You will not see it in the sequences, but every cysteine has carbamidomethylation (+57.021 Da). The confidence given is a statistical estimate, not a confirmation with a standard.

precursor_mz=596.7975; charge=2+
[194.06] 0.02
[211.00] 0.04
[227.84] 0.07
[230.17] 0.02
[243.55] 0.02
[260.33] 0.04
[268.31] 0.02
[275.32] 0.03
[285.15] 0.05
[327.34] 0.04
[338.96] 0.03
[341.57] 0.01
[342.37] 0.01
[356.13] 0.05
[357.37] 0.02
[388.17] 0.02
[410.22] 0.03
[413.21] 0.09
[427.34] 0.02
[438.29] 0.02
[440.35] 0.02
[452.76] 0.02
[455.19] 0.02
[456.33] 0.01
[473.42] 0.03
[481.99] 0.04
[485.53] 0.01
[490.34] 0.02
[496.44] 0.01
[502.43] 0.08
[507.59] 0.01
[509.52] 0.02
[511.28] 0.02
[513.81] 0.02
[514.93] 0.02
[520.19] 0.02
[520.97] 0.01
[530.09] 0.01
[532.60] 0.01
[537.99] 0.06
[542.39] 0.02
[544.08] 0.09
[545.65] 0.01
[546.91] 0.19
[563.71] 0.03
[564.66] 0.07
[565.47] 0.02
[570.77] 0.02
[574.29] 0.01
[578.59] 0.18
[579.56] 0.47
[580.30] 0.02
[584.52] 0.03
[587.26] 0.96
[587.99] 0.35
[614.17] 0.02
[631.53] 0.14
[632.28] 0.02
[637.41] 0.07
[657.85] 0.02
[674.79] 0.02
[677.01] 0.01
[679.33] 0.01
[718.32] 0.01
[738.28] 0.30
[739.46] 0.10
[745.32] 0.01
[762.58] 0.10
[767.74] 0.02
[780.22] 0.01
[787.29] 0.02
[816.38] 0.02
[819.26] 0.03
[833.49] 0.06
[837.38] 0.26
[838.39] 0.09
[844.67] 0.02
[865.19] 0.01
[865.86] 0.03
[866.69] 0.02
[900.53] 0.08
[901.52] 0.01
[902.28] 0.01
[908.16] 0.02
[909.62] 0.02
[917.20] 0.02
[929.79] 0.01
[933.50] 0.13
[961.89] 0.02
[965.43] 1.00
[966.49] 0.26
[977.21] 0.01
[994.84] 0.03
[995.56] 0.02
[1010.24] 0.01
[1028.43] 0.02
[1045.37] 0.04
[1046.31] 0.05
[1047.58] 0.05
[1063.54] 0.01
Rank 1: VQGAVTM[Oxidation]DDLK (prob. 99%)
PTMs: oxidation on M7
Calculated mass: 1191.5805 Da
Error: -0.1 ppm
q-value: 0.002
Neutral mass: 1191.580 Da
Explained peaks:
ion	m/z
y4	490.34
y5	637.41
y6	738.28
y7	837.38
y9	965.43
b3	285.15
b4	356.13
b9	933.50
b10	1046.31
b2-17	211.00
prec-18^2	587.99
y6 iso1	739.46
y7 iso1	838.39
y9 iso1	966.49

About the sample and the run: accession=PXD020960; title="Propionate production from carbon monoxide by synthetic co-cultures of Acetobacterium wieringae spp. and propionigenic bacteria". Organisms in this study: Acetobacterium wieringae and Anaerotignum neopropionicum DSM 3847. The sample: strain: Acetobacterium wieringae strain JM + Anaerotignum neopropionicum DSM 3847; material: cell pellet; treatment: carbon monoxide with 20 mM acetate; medium: basal medium with 1 mM formate, 0.1 g/L yeast extract, 20 mM acetate, CO/N2/CO2 (50:30:20) headspace; time: day 15; extract: SDS lysate, in-gel trypsin digest; fraction: gel slice 3. Protease: trypsin. Mass spectrometer: LTQ Orbitrap. Fragmentation method: CID. Fragments were measured at unit resolution, so match them within 0.5 m/z.